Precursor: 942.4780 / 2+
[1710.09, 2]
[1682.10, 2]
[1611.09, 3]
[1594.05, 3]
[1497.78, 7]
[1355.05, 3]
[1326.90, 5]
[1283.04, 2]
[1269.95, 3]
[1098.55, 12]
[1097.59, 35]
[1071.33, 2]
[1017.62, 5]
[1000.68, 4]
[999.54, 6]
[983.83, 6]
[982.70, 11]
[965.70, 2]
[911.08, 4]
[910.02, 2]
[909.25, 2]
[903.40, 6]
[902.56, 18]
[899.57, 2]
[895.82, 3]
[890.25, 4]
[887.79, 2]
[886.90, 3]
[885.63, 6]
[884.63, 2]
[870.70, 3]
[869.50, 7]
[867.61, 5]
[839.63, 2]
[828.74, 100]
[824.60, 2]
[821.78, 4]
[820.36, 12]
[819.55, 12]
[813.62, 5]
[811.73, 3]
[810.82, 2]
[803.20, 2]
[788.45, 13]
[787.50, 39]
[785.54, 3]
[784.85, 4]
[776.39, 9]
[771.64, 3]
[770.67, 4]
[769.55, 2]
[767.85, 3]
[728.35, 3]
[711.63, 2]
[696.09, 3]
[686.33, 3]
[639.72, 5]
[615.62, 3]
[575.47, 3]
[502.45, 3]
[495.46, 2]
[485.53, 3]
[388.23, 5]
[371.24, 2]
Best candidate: VESPQGLRDDTALNNVR
Conf.: 99%
Runners-up: none
PTMs: none; Elemental formula: C77H130N26O29; Monoisotopic mass: 1882.9497 Da; Mass error: -4.4 ppm; Bonds covered: 7 of 16; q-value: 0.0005; Measured neutral mass: 1882.941 Da; Stretches of unproven order: V1-E2, S3-R8, A12-L13, N15-R17
Assigned peaks: 371.24 is y3-17, 388.23 is y3, 502.45 is y4, 686.33 is y6, 769.55 is y7-18, 776.39 is y14-18^2 or y14-17^2, 787.50 is y7, 788.45 is y7 isotope, 819.55 is y15-18^2, 828.74 is y15^2, 839.63 is a8, 867.61 is b8, 884.63 is y8-18, 902.56 is y8, 903.40 is y8 isotope, 965.70 is b9-17, 982.70 is b9, 983.83 is b9 isotope, 999.54 is y9-18, 1000.68 is y9-18 isotope, 1017.62 is y9, 1097.59 is b10, 1098.55 is b10 isotope

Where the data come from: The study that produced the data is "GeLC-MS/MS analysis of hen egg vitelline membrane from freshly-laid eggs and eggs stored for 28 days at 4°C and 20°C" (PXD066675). The origin of the sample is Gallus gallus. The study asks how the proteome of the hen egg vitelline membrane changes during 28 days of egg storage at 4 °C and at 20 °C. Membranes from freshly laid eggs and from stored eggs were pooled (six pools of four eggs per condition) and analysed by label-free GeLC-MS/MS in technical triplicate. Enzymatic digestion was performed using trypsin. Analysis was carried out on LTQ Orbitrap Velos. Expect fragment mass errors of up to 0.5 m/z.